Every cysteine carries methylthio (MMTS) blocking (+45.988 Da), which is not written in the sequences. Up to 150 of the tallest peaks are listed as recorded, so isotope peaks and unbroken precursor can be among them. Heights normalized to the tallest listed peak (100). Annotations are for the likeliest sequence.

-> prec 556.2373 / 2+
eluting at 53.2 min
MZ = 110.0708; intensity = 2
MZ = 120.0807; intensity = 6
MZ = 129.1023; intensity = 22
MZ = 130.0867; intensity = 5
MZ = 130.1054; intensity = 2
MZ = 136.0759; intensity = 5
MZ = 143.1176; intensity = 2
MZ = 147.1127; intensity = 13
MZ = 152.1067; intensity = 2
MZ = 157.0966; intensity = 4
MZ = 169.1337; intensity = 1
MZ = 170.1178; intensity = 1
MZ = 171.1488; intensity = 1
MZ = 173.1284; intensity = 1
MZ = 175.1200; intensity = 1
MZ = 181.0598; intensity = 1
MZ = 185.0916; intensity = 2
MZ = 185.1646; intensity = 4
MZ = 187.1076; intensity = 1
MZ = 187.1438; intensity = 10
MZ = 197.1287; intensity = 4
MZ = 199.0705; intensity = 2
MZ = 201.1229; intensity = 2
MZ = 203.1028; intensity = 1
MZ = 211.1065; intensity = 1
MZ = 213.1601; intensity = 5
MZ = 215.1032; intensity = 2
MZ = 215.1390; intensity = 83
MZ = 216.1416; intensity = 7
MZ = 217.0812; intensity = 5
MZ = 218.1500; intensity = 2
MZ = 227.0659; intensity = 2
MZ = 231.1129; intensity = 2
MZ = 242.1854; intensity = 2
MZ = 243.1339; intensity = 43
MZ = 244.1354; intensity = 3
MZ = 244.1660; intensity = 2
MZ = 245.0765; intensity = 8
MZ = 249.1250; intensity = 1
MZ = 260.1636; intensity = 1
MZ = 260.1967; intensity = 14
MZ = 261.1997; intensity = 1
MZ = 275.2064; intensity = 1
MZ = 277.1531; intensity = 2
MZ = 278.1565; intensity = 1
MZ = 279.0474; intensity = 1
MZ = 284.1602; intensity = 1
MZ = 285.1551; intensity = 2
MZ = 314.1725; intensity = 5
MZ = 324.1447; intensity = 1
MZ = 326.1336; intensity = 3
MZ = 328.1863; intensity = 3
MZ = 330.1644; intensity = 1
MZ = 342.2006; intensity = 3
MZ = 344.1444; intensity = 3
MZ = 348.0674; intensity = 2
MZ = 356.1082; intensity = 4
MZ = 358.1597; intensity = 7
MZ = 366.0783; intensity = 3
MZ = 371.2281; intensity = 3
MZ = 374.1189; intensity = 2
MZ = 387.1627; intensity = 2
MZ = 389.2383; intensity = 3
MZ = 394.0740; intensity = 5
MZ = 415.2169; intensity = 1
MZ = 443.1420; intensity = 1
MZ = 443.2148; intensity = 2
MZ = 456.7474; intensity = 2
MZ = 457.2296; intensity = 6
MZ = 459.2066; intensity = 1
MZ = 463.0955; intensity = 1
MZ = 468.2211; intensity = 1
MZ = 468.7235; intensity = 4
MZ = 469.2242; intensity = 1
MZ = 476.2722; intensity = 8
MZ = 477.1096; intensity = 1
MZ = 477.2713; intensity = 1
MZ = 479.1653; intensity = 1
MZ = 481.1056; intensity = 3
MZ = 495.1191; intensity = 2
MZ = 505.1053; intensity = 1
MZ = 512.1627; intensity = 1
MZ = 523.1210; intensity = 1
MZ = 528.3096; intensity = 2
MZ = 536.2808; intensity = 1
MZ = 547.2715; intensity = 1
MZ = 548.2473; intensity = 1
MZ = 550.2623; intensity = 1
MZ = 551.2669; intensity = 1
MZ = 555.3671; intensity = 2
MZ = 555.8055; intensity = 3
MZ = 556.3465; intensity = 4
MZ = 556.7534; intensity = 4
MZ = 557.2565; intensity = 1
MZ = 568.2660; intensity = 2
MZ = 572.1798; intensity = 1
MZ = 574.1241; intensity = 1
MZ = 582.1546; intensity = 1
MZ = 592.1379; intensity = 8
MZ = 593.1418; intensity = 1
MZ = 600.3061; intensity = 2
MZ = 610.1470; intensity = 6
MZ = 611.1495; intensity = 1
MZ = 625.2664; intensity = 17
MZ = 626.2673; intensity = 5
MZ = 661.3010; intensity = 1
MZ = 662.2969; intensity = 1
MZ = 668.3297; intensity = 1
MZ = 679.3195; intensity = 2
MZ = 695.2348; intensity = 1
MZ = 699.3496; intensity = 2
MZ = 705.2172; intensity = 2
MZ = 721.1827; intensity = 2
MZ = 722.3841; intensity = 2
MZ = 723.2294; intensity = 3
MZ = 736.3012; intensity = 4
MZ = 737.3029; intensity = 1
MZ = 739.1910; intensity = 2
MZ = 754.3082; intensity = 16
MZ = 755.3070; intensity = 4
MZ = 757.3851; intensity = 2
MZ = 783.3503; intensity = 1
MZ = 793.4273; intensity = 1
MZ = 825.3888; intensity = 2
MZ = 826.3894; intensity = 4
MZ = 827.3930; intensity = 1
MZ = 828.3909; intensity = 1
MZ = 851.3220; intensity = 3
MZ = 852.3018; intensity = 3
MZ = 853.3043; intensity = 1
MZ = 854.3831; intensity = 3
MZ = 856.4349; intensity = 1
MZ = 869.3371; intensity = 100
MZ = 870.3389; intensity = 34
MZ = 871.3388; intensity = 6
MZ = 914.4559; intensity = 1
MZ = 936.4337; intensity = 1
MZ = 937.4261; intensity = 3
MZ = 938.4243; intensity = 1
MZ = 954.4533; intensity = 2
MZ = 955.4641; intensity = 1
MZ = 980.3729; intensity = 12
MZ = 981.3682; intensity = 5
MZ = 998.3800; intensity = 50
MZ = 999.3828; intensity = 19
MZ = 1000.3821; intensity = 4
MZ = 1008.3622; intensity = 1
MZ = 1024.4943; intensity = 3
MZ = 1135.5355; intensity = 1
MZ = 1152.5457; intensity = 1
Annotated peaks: 147.11 -> y1 +K; 260.20 -> y2 +L; 389.24 -> y3 +E; 476.27 -> y4 +S; 625.27 -> y5 +C; 754.31 -> y6 +E; 869.34 -> y7 +D; 998.38 -> y8 +E; 243.13 -> b2 +LE; 358.16 -> b3 +D; 723.23 -> b6 +ECS; 129.10 -> y1-18; 130.09 -> y1-17; 242.19 -> y2-18; 371.23 -> y3-18; 736.30 -> y6-18; 851.32 -> y7-18; 852.30 -> y7-17; 980.37 -> y8-18; 705.22 -> b6-18; 215.14 -> a2; 330.16 -> a3; 695.23 -> a6; 199.07 -> int SE-18; 217.08 -> int SE; 227.07 -> int ED-18; 245.08 -> int ED; 279.05 -> int EC; 348.07 -> int ECS-18; 356.11 -> int EDE-18; 366.08 -> int ECS; 374.12 -> int EDE; 394.07 -> int DEC; 479.17 -> int CSEL; 481.11 -> int DECS; 495.12 -> int ECSE; 130.11 -> y1-18 13C; 216.14 -> a2 13C; 244.14 -> b2 13C; 261.20 -> y2 13C; 477.27 -> y4 13C; 626.27 -> y5 13C; 737.30 -> y6-18 13C; 755.31 -> y6 13C; 853.30 -> y7-17 13C; 870.34 -> y7 13C; 871.34 -> y7 13C2; 981.37 -> y8-18 13C; 999.38 -> y8 13C; 1000.38 -> y8 13C2
Candidates, best first:
* LEDECSELK 99%
Formula: C44H74N10O19S2
Precursor error: +2.5 ppm
Observed mass: 1110.460 Da
Order not shown by the fragments: none

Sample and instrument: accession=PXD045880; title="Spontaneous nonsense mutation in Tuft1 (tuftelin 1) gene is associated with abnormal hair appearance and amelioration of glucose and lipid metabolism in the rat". Origin (species): Rattus norvegicus. Liver powder solubilised in 1% SDS, reduced with TCEP, alkylated with MMTS, SP4 cleanup, Lys-C/trypsin digestion, C18 desalting; 50 cm C18 nanoLC, 120 min gradient, Orbitrap Exploris 480 DDA with FAIMS (-40/-60 V). Experimental condition: strain: BXH6 recombinant inbred; material: liver; genotype: Tuft1 nonsense mutant. Peptides were generated by digestion with trypsin. Recorded with HCD fragmentation (instrument: Orbitrap Exploris 480).